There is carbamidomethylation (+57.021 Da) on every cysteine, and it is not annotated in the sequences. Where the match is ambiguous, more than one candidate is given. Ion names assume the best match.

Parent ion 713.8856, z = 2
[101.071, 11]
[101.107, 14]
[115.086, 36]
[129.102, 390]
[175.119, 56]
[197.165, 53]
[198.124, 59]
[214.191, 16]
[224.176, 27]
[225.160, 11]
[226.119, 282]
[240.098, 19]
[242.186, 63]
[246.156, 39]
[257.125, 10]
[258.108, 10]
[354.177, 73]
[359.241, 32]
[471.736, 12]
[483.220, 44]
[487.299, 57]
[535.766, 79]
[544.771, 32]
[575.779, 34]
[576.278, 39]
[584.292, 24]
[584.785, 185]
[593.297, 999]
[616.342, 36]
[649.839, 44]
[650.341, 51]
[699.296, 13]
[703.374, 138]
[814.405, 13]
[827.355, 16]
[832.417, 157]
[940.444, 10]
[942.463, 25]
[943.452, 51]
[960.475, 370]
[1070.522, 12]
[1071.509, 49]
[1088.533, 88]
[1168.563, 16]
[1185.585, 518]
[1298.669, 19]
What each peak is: y1 (175.119), y2 (246.156), y3 (359.241), y4 (487.299), y5 (616.342), y6 (703.374), y7 (832.417), y8 (960.475), y9 (1088.533), y9 2+ (544.771), y10 (1185.585), y10 2+ (593.297), y11 (1298.669), y11 2+ (649.839), b2 (242.186), y7-H2O (814.405), y8-H2O (942.463), y8-NH3 (943.452), y8-H2O 2+ (471.736), y9-H2O (1070.522), y9-NH3 (1071.509), y9-H2O 2+ (535.766), y10-NH3 (1168.563), y10-H2O 2+ (584.292), y10-NH3 2+ (584.785), b2-H2O (224.176), b2-NH3 (225.160), a1 (101.107), a2 (214.191), int. PQ-CO (198.124), int. PQ (226.119), int. QE-H2O (240.098), int. QQ (257.125), int. QE (258.108), int. PQQ (354.177), int. PQQE (483.220), int. PQQESE (699.296), Q immonium (101.071), y11 2+ isotope (650.341)
Likeliest peptide: KIPQQESEQLAR
Reliability: high
Could also be: none
Mods: none | Elemental formula: C60H103N19O21 | Share of listed intensity explained: 87% | Bonds covered: 11 of 11 | Observed mass: 1425.757 Da

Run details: The material is from Prevotella intermedia ATCC 25611 = DSM 20706. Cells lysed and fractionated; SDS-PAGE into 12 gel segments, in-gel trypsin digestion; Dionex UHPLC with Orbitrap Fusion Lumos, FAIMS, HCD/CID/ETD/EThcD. Experimental condition: strain: ATCC 25611. Protein cleavage by trypsin. The instrument used was Orbitrap Fusion Lumos.